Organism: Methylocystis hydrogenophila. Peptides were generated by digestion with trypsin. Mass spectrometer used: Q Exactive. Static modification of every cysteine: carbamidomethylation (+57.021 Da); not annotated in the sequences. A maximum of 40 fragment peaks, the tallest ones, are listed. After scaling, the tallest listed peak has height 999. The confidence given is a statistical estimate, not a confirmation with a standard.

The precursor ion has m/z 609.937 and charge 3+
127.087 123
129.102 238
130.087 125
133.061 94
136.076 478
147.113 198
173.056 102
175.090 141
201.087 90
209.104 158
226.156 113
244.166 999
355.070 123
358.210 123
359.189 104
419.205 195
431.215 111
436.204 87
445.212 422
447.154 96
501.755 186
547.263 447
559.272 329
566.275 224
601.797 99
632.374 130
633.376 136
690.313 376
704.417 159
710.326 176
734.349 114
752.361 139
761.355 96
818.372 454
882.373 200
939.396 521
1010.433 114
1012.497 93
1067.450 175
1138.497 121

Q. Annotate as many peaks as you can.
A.
m/z 129.102: y_1-H2O
m/z 130.087: y_1-NH3
m/z 136.076: immonium Y
m/z 147.113: y_1
m/z 173.056: internal-GD
m/z 201.087: internal-AE
m/z 226.156: y_2-H2O
m/z 244.166: y_2
m/z 359.189: y_3
m/z 419.205: b_3
m/z 436.204: y_9-H2O++
m/z 445.212: y_9++
m/z 447.154: internal-MAED
m/z 547.263: b_4
m/z 559.272: y_5
m/z 690.313: y_6
m/z 710.326: b_5
m/z 761.355: y_7
m/z 818.372: y_8
m/z 882.373: b_7
m/z 939.396: b_8
m/z 1010.433: b_9
m/z 1067.450: b_10
m/z 1138.497: b_11

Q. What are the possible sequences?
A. RFDQYGDGAGAMAEDPK
ID confidence: 0.99
Other contenders: none close

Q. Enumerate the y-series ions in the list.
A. y1, y2, y3, y5, y6, y7, y8 and y9.

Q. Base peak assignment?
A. At m/z 244.166 the ion is y_2, which denotes the last 2 residues (PK), charge 1+.